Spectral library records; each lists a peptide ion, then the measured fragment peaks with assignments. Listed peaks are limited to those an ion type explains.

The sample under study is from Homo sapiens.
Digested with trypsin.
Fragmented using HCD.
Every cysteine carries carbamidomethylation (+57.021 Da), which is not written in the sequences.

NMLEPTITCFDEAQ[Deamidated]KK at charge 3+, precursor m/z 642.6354
> 1439.68 0.09 [y12 isotope]
> 1438.67 0.06 [y12]
> 1240.58 0.17 [y10]
> 1127.50 0.51 [y9]
> 1026.46 0.25 [y8]
> 775.86 0.27 [y13-H2O²⁺ isotope]
> 775.36 0.23 [y13-H2O²⁺]
> 719.84 1.00 [y12²⁺]
> 710.84 0.06 [y12-H2O²⁺]
> 671.32 0.06 [y11²⁺]
> 359.17 0.16 [b3]
> 275.21 0.08 [y2]
> 246.09 0.33 [b2]
> 229.06 0.09 [b2-NH3]
> 218.10 0.58 [a2]
> 147.11 0.08 [y1]
> 129.10 0.09 [y1-H2O]
> 120.08 0.06 [imm. F]
Probability: 99%

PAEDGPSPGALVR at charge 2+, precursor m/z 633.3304
> 1168.60 0.07 [y12]
> 1097.56 0.34 [y11]
> 1080.56 0.08 [y11-H2O isotope]
> 1079.55 0.06 [y11-H2O]
> 968.52 0.30 [y10]
> 853.49 1.00 [y9]
> 796.47 0.64 [y8]
> 699.42 0.07 [y7]
> 612.39 0.55 [y6]
> 549.28 0.08 [y11²⁺]
> 515.34 0.07 [y5]
> 413.17 0.31 [b4]
> 387.27 0.05 [y3]
> 298.14 0.24 [b3]
> 245.08 0.05 [internal-ED]
> 226.12 0.03 [internal-PGA]
> 201.09 0.06 [internal-AE]
> 175.12 0.38 [y1]
> 169.10 0.41 [b2]
> 158.09 0.03 [y1-NH3]
> 155.08 0.08 [internal-GP]
> 141.10 0.39 [a2]
> 129.07 0.03 [internal-GA]
Probability: 99%

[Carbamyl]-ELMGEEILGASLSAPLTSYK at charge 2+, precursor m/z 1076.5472
> 1307.72 0.46 [y13]
> 1194.64 0.96 [y12]
> 1137.61 0.35 [y11]
> 1066.57 0.50 [y10]
> 1048.56 0.07 [y10-H2O]
> 1015.48 0.08 [b9]
> 979.55 0.26 [y9]
> 958.46 0.27 [b8]
> 866.46 0.58 [y8]
> 845.37 0.37 [b7]
> 779.43 0.36 [y7]
> 732.29 0.67 [b6]
> 708.39 1.00 [y6]
> 603.24 0.44 [b5]
> 498.26 0.26 [y4]
> 474.20 0.31 [b4]
> 447.16 0.27 [internal-MGEE]
> 429.20 0.08 [internal-GEEI]
> 417.18 0.68 [b3]
> 399.22 0.08 [internal-PLTS]
> 397.21 0.30 [y3]
> 318.11 0.10 [internal-MGE]
> 286.14 0.72 [b2]
> 173.06 0.10 [b1]
> 169.10 0.07 [internal-AP]
> 147.11 0.11 [y1]
> 136.08 0.29 [imm. Y]
> 129.10 0.09 [y1-H2O]
Probability: 99%

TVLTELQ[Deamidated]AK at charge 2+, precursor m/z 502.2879
> 803.45 0.73 [y7]
> 785.45 0.05 [y7-H2O]
> 690.37 0.23 [y6]
> 589.33 0.05 [y5]
> 460.28 0.04 [y4]
> 347.20 0.02 [y3]
> 344.18 0.02 [internal-LTE]
> 329.18 0.01 [y3-H2O]
> 314.21 0.02 [b3]
> 218.15 0.05 [y2]
> 215.14 0.02 [internal-LT]
> 201.12 0.45 [b2]
> 197.13 0.01 [internal-LT-H2O]
> 187.14 0.01 [internal-LT-CO]
> 173.13 1.00 [a2]
> 147.11 0.01 [y1]
> 130.09 0.01 [y1-NH3]
> 129.10 0.06 [y1-H2O]
Probability: 99%